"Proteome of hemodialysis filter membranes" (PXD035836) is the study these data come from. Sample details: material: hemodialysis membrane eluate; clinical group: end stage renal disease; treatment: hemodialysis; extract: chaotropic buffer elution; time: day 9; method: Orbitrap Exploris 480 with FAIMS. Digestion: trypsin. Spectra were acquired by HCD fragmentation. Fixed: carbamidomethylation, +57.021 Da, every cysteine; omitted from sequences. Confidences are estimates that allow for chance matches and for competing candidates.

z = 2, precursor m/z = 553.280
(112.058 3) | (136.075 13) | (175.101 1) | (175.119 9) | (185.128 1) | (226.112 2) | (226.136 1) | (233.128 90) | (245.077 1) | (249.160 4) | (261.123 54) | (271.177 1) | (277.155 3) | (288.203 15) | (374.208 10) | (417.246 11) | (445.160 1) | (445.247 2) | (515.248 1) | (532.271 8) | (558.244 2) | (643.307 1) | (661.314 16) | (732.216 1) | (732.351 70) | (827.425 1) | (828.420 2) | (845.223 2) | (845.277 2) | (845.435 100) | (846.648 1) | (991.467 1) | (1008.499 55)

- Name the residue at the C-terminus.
  Arginine [R].

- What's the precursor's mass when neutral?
  It comes to 1104.545 Da, via (m/z − 1.00728) × 2.

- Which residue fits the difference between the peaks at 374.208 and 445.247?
  With a residue mass of 71.037, alanine (A) matches the gap of 71.039.

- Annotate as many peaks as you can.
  [(175.119, "y1"), (288.203, "y2"), (417.246, "y3"), (532.271, "y4"), (661.314, "y5"), (732.351, "y6"), (845.435, "y7"), (1008.499, "y8"), (261.123, "b2"), (374.208, "b3"), (445.247, "b4"), (271.177, "y2-NH3"), (515.248, "y4-NH3"), (643.307, "y5-H2O"), (827.425, "y7-H2O"), (991.467, "y8-NH3"), (233.128, "a2"), (185.128, "int. LA"), (245.077, "int. ED"), (249.160, "int. YL-CO"), (277.155, "int. YL"), (136.075, "immonium Y")]

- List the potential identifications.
  PYLAEDELR [0.99]

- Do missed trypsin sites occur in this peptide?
  The peptide contains none.

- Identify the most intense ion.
  Assignment for m/z 845.435: y7, i.e. the last 7 residues (LAEDELR), charge 1+.

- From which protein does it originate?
  Platelet glycoprotein Ib beta chain (GP1BB, P13224), residues 130 to 138.